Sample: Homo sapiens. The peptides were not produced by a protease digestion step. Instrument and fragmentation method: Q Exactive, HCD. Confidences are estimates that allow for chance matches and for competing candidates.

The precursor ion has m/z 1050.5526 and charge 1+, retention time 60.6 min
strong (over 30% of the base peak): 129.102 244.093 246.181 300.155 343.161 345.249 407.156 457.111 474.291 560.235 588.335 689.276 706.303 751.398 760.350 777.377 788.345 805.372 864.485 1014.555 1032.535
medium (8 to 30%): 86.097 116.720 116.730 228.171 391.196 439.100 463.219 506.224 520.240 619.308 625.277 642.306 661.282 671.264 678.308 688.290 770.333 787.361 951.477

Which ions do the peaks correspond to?
86.10 imm. L/I, 228.17 y2-H2O+, 244.09 internal NE, 246.18 y2+, 300.16 b3+, 343.16 internal NEV, 345.25 y3+, 391.20 internal LYN, 407.16 internal YNE, 463.22 b4+, 474.29 y4+, 506.22 internal YNEV, 520.24 internal ELYN, 560.24 b5-NH3+, 588.34 y5+, 678.31 a6+, 688.29 b6-H2O+, 689.28 b6-NH3+, 706.30 b6+, 751.40 y6+, 777.38 a7+, 787.36 b7-H2O+, 788.35 b7-NH3+, 805.37 b7+, 864.49 y7+, 1032.54 precursor-H2O+

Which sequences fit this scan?
GELYNEVKV
Match confidence: secure, 99%
Other possibilities: none in contention

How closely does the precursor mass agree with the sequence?
Against the calculated m/z of 1050.5466, the error is +5.7 ppm.

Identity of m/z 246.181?
That peak, m/z 246.181, is y2+: the last 2 residues (KV), charge 1+.

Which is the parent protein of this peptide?
Nuclear migration protein nudC (NUDC, Q9Y266), residues 220 to 228.

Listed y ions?
y2, y3, y4, y5, y6 and y7.